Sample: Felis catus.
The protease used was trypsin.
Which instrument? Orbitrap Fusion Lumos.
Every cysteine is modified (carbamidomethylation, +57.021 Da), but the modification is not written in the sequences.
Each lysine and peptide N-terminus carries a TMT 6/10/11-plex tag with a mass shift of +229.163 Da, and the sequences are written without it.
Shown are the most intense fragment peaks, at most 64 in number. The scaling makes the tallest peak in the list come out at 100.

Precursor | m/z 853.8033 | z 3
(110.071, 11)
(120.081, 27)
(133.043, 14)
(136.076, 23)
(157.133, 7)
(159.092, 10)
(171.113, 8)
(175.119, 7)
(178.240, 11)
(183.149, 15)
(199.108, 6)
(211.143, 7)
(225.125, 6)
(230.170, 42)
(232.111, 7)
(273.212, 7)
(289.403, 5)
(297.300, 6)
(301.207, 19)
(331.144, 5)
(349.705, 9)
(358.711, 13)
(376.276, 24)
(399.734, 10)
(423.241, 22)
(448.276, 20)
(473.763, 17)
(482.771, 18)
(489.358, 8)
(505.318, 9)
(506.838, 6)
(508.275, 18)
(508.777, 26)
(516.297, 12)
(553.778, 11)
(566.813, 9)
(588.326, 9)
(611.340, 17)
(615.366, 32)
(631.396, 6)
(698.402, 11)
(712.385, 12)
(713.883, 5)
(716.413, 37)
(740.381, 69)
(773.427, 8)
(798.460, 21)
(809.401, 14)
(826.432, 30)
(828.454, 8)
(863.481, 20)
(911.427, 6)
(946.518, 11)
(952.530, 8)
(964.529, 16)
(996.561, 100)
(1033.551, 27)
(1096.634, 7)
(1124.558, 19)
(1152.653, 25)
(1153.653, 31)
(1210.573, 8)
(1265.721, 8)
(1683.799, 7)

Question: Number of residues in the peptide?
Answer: The peptide is 21 residues long.

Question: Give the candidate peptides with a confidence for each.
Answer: GQTVTFTCVAIGVPTPIINWR - almost certain, 99%

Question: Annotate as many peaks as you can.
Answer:
| m/z | ion |
|---|---|
| 996.56 | y8 |
| 230.17 | cleaved tag |
| 716.41 | b5 |
| 615.37 | b4 |
| 1153.65 | y10 iso1 |
| 120.08 | immonium F |
| 1152.65 | y10 |
| 798.46 | y6 |
| 863.48 | b6 |
| 1124.56 | b8 |
| 964.53 | b7 |
| 133.04 | immonium C(cam) |
| 516.30 | b3 |
| 946.52 | b7-H2O |
| 698.40 | b5-H2O |
| 399.73 | y6²⁺ |
| 159.09 | immonium W |
| 588.33 | y4 |
| 175.12 | y1 |
| 331.14 | int(CVA) |

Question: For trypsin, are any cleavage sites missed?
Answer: No.

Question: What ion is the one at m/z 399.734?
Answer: Identity of m/z 399.734: y6²⁺ - the last 6 residues (PIINWR), charge 2+.

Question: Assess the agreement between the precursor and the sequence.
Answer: The error is -0.1 ppm, given a calculated m/z of 853.8033.

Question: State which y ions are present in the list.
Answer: y1, y4, y6, y8 and y10.